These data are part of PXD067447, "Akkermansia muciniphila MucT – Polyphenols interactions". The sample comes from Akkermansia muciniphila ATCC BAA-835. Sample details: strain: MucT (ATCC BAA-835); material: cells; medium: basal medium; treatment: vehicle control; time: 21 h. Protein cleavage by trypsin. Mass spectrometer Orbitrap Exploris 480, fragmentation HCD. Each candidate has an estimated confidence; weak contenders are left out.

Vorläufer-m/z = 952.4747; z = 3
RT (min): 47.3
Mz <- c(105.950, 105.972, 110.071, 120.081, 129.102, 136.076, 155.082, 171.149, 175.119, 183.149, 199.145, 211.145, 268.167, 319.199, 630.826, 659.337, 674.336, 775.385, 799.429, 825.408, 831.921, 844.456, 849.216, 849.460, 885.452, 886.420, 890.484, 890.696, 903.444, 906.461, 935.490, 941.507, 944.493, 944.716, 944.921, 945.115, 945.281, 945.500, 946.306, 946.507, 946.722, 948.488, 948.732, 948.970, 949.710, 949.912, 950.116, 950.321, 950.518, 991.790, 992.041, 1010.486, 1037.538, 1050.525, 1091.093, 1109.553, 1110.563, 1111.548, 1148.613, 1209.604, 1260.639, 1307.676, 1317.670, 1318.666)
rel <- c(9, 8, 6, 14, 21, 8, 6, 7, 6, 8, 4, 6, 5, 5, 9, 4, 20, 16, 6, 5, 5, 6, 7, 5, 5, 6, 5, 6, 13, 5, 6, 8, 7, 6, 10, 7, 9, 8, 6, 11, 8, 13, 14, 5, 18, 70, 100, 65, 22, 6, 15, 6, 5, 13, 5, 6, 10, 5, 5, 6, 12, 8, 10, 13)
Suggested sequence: VVSSAYADLGFDVDVGPLFQTPEETAK
Reliability: highly likely
Alternative assignments: -
Chemical formula: C129H195N29O44 | From protein: methylmalonyl-CoA mutase (Amuc_1983, B2UNS8) | Protein positions: 602-628 | Observed mass: 2854.402 Da | Order not fixed by the main ion series: S3-L9, G10-F11, D12-V15, P17-L18, P22-E24, T25-K27
Explained peaks: 319.199 = y3; 674.336 = y6; 775.385 = y7; 903.444 = y8; 1050.525 = y9; 1260.639 = y11; 630.826 = y11 2+; 1317.670 = y12; 659.337 = y12 2+; 199.145 = b2; 906.461 = b9; 1110.563 = b11; 129.102 = y1-H2O; 886.420 = y8-NH3; 268.167 = b3-H2O; 171.149 = a2; 120.081 = Imm-F; 136.076 = Imm-Y; 1318.666 = y12 isotope